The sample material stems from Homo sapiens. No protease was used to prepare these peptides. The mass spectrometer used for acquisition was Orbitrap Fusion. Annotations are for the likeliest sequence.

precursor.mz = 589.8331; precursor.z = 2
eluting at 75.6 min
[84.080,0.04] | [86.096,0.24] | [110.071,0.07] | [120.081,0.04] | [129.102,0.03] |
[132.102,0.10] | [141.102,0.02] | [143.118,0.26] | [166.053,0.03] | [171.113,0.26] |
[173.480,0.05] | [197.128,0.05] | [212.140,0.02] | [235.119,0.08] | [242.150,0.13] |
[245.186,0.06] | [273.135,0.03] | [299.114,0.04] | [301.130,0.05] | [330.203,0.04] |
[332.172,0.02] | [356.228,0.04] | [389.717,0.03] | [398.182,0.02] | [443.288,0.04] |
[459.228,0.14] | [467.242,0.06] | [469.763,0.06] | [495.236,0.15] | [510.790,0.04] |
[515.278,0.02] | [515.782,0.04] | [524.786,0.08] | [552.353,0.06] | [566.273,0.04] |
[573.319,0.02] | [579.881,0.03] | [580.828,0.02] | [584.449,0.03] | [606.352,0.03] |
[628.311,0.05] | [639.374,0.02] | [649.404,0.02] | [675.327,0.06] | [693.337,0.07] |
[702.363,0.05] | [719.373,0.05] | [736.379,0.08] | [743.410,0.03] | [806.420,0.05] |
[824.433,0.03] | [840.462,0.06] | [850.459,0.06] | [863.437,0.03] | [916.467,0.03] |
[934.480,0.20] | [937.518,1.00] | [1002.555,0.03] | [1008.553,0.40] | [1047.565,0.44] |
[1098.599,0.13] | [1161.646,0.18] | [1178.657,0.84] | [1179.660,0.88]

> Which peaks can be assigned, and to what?
86.10 (L/I immonium); 110.07 (H immonium); 132.10 (y1); 143.12 (a2); 171.11 (b2); 235.12 (int PH); 242.15 (b3); 245.19 (y2); 273.14 (int HY-CO); 301.13 (int HY); 332.17 (int PPH); 398.18 (int PHY); 443.29 (y4); 495.24 (int PPHY); 515.28 (b10-H2O^2); 573.32 (b6); 580.83 (prec-H2O^2); 606.35 (y5); 693.34 (int PPHYPT); 736.38 (b7); 743.41 (y6); 840.46 (y7); 916.47 (b9-H2O); 934.48 (b9); 937.52 (y8); 1008.55 (y9); 1047.57 (b10); 1178.66 (prec); 1179.66 (prec iso1)

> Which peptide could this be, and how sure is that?
GLAPPHYPTLL
How sure: confident, 99%

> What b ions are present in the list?
b2, b3, b6, b7, b9 and b10.

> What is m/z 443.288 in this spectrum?
The m/z 443.288 peak is y4, meaning the last 4 residues (PTLL), charge 1+.

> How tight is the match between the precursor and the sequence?
The calculated m/z is 589.8320, so the error is +1.8 ppm.